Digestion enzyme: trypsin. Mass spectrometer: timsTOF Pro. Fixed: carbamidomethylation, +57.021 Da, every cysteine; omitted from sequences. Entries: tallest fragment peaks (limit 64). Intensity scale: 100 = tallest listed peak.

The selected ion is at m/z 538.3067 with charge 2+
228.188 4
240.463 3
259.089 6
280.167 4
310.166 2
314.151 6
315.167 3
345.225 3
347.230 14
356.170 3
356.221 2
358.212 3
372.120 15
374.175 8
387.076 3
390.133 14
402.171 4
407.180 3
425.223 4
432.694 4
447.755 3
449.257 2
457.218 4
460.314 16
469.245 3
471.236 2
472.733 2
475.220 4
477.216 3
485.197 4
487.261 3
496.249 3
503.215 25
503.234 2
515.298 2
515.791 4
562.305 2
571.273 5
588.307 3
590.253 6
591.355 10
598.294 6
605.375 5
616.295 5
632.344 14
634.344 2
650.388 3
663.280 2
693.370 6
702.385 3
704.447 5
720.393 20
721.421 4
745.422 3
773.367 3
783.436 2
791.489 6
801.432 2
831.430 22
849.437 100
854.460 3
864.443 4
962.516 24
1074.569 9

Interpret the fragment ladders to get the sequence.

The precursor at m/z 538.3067, charge 2+, has a neutral mass of 1074.599 Da.

y series, read from the C-terminus, starting from water plus a proton (19.018):
y? 347.230: +328.212 = an open gap
y? 460.314: +113.084 = L/I
y? 591.355: +131.041 = M
y? 720.393: +129.038 = E
y? 849.437: +129.044 = E
y? 962.516: +113.079 = L/I
From the last y ion to the whole peptide (MH+): 113.09 = L/I

b-ion ladder, read starting at the N-terminus, from a single proton (1.007):
b? 356.221: +355.214 = an open gap
b? 616.295: +260.074 = possibly E + M

From these steps alone: LLEEML[328.212]. I and L are not distinguished.

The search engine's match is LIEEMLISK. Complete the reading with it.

ISK accounts for the 328.212 gap (calc. 328.211).
Whole peptide: calculated 1074.599 Da, measured 1074.599.

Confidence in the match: 99%
Fragment ions: 849.437 = y7+; 503.215 = internal-IEEM; 962.516 = y8+; 831.430 = y7-H2O+; 720.393 = y6+; 460.314 = y4+; 372.120 = internal-EEM-H2O; 347.230 = y3+; 390.133 = internal-EEM; 591.355 = y5+; 374.175 = internal-EML; 598.294 = b5-H2O+; 616.295 = b5+; 425.223 = y7++; 487.261 = internal-EMLI; 702.385 = y6-H2O+; 588.307 = a5+; 356.221 = b3+